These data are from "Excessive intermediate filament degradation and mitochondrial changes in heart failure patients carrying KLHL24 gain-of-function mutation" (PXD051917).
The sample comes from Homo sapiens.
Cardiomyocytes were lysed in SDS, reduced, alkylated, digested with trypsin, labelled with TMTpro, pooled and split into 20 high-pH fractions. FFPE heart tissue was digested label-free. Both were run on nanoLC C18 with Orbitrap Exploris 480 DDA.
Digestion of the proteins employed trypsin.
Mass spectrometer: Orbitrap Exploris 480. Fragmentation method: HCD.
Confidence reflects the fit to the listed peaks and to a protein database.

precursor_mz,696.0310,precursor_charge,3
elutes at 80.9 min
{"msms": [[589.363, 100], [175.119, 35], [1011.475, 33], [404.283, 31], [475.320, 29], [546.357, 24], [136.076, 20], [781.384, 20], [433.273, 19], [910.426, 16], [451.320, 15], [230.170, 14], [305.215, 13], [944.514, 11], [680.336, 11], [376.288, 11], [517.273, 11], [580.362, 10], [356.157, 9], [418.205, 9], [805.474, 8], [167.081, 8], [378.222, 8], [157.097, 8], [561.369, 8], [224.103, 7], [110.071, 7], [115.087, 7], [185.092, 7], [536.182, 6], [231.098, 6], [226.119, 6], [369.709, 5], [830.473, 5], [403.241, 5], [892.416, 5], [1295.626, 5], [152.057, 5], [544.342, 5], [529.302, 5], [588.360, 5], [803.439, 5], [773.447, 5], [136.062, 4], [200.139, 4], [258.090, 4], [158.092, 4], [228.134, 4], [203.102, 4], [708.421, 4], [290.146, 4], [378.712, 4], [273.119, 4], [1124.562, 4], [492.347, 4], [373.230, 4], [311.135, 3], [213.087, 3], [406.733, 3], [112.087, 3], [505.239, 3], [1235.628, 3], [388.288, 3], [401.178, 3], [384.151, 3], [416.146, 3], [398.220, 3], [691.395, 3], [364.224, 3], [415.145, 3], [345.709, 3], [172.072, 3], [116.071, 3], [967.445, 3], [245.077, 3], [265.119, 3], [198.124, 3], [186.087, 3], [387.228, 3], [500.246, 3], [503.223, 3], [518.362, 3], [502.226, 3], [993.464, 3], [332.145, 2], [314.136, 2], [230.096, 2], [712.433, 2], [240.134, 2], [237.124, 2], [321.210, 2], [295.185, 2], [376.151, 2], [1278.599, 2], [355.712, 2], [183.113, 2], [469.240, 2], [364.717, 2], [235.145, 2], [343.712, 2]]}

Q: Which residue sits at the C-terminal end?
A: Lysine, written K.

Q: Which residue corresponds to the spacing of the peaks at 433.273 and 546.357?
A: Gap: 113.084 | Match: leucine or isoleucine (L/I) | Residue mass: 113.084

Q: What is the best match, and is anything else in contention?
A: [TMTpro]-QLPC[Carbamidomethyl]YDEAPQEK[TMTpro] [confident]

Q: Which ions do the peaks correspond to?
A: [(136.076, "Y immonium"), (305.215, "whole tag"), (345.709, "y3-H2O 2+"), (403.241, "y4 2+"), (433.273, "b1"), (451.320, "y1"), (518.362, "a2"), (546.357, "b2"), (580.362, "y2"), (691.395, "y3-NH3"), (708.421, "y3"), (803.439, "b4"), (805.474, "y4")]

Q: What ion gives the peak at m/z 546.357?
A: You are looking at b2 at m/z 546.357, which corresponds to the first 2 residues (QL), charge 1+.

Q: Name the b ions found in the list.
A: b1, b2 and b4.

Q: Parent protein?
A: Maestro heat-like repeat-containing protein family member 1 (MROH1, Q8NDA8), residues 634 to 645.

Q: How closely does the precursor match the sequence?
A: The theoretical m/z is 696.0305, which gives an error of +0.7 ppm.